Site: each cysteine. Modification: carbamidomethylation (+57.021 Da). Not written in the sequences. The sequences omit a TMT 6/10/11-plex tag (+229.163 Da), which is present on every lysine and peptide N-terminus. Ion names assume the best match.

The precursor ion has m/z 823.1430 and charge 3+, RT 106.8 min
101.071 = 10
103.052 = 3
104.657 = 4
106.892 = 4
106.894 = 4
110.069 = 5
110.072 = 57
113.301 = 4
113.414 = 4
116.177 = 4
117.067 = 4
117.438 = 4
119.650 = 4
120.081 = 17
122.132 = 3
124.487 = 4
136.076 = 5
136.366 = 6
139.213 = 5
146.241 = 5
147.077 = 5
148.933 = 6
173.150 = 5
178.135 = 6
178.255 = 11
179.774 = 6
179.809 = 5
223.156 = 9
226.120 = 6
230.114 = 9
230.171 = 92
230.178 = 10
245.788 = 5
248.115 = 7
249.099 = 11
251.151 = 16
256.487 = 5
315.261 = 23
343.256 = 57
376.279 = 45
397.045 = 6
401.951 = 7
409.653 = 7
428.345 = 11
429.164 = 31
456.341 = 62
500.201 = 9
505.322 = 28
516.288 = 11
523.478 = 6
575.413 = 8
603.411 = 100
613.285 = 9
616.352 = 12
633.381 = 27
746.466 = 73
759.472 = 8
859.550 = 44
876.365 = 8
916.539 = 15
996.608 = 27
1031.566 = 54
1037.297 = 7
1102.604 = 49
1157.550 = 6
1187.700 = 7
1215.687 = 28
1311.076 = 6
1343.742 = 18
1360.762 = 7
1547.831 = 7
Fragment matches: 603.411 b3; 230.171 whole tag; 746.466 y4; 456.341 b2; 110.072 immonium H; 343.256 b1; 1031.566 b7; 1102.604 b8; 376.279 y1; 859.550 y5; 429.164 internal PTDD; 505.322 y2; 1215.687 b9; 996.608 y6; 633.381 y3; 315.261 a1; 1343.742 b10; 120.081 immonium F; 251.151 internal HL; 916.539 b6; 616.352 y3-NH3; 428.345 a2; 101.071 immonium Q; 500.201 internal PTDDA; 223.156 internal HL-CO; 613.285 internal PTDDAL; 575.413 a3; 1187.700 a9
Possible peptides:
* LIFPTDDALQQHLLQEK (almost certain, 99%)
PTMs: only the fixed ones
Formula: C107[13C]8H185N25[15N]2O32
Monoisotopic mass: 2466.3888 Da
Mass error: +7.4 ppm
Explained intensity: 79%
Backbone bonds with an ion: 14 of 16
Protein's organism: Desulfitobacterium hafniense
Precursor neutral mass: 2466.407 Da
Order not shown by the fragments: P4-D6

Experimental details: Sample: Desulfitobacterium hafniense DCB-2. Recorded for this sample: strain: DCB-2; material: cells; extract: OFF-Gel peptide fraction; fraction: 02. The protease used was trypsin. Acquired on Orbitrap Fusion Lumos with HCD.